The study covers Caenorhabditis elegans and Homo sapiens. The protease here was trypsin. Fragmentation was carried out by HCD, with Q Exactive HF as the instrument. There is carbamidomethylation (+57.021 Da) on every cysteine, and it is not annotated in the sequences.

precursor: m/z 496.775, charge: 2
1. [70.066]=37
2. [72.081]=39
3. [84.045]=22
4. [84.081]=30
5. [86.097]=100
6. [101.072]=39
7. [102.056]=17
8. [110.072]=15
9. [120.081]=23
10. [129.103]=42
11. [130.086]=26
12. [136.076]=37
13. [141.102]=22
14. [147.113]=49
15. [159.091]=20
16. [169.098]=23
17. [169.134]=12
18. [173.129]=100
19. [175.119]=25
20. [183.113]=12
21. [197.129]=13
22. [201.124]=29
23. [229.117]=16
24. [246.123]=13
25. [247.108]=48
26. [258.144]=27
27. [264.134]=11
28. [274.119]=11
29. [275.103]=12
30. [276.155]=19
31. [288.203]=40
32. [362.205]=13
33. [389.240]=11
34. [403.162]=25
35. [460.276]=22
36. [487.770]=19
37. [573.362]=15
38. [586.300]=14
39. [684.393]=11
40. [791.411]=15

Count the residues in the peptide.
Residue count: 8.

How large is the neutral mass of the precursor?
991.535 Da, from (m/z − 1.00728) × 2.

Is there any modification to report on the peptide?
None.

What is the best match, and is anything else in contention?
{"QYQLALEK": 0.99}

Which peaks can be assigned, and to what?
84.045 is imm E-H2O | 84.081 is imm K-NH3 | 86.097 is imm L/I | 101.072 is a1 | 102.056 is imm E | 129.103 is y1-H2O | 130.086 is y1-NH3 | 136.076 is imm Y | 147.113 is y1 | 258.144 is y2-H2O | 264.134 is a2 | 274.119 is b2-H2O | 275.103 is b2-NH3 | 276.155 is y2 | 389.240 is y3 | 403.162 is b3-NH3 | 460.276 is y4 | 487.770 is parent-H2O 2+ | 573.362 is y5 | 586.300 is b5-H2O | 684.393 is y6-NH3